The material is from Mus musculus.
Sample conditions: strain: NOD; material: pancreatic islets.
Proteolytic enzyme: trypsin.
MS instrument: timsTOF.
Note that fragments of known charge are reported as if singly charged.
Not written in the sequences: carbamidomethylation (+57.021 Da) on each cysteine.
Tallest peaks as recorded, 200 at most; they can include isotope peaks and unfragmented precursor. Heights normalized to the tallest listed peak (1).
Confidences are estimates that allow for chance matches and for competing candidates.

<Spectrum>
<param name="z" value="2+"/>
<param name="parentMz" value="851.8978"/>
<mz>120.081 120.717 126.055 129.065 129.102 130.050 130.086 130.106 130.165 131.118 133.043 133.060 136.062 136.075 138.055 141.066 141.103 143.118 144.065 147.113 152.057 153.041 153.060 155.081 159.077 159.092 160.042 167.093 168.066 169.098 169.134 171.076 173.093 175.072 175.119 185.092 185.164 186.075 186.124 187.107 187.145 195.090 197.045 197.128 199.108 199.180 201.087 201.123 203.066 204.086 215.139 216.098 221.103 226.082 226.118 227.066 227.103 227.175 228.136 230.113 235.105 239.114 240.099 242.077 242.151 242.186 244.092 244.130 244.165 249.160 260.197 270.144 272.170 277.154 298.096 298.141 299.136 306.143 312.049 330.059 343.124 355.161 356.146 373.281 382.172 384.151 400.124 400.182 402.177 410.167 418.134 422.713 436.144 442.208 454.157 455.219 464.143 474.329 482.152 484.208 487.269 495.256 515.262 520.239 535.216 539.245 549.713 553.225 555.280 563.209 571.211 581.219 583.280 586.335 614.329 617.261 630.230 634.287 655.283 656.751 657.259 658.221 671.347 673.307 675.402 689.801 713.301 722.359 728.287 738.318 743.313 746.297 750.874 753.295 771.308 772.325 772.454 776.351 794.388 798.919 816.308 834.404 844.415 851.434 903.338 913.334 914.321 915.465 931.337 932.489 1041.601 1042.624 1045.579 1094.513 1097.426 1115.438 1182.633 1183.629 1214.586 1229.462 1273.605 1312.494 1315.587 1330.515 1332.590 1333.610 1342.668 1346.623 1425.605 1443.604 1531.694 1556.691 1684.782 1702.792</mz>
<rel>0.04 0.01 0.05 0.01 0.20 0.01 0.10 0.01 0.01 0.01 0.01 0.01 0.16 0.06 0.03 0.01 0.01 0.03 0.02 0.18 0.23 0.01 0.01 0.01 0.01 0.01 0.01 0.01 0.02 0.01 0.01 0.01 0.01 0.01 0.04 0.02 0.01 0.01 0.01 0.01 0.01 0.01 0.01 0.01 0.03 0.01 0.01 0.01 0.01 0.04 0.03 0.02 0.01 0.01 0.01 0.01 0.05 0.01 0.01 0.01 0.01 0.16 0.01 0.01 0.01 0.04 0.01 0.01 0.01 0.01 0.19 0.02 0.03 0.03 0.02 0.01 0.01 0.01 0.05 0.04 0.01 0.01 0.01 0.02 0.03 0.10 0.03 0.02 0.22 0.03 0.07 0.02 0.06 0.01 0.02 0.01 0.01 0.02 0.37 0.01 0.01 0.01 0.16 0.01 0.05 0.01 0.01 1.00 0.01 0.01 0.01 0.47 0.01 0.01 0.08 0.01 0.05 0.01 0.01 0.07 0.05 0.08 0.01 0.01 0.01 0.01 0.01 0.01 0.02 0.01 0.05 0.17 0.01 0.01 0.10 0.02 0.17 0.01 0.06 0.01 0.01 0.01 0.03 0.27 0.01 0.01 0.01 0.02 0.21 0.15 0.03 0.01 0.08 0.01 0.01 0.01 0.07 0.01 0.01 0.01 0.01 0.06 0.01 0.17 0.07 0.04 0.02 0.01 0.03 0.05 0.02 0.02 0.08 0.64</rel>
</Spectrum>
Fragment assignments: 129.102: y1-H2O, 130.086: y1-NH3, 130.106: y1-H2O 13C, 133.043: Imm-C(cam), 147.113: y1, 175.072: a2, 203.066: b2, 242.077: b3-H2O, 242.186: y2-H2O, 260.197: y2, 299.136: int(PSN), 343.124: b4-H2O, 373.281: y3, 400.182: int(PSNT), 474.329: y4, 571.211: int(CHLC), 630.230: a6, 656.751: b12-H2O^2, 657.259: b12-H2O^2 13C, 658.221: b6, 675.402: y6, 713.301: b13-H2O^2, 722.359: y12^2, 743.313: a7, 750.874: y13^2, 753.295: b7-H2O, 771.308: b7, 772.454: y7, 794.388: y14^2, 913.334: b8-H2O, 915.465: y8-NH3, 931.337: b8, 932.489: y8, 1045.579: y9, 1097.426: b10-H2O, 1115.438: b10, 1182.633: y10, 1183.629: y10 13C, 1229.462: b11, 1312.494: b12-H2O, 1330.515: b12, 1342.668: y11, 1425.605: b13-H2O, 1443.604: b13, 1556.691: b14, 1702.792: p
Candidates, best first:
#1 DSGTCHLCPSNTILK	very high
Mods: only the fixed ones | Elemental formula: C69H115N21O25S2 | Calculated mass: 1701.7814 Da | Precursor error: -0.2 ppm | Share of listed intensity explained: 37% | Organism: Mus musculus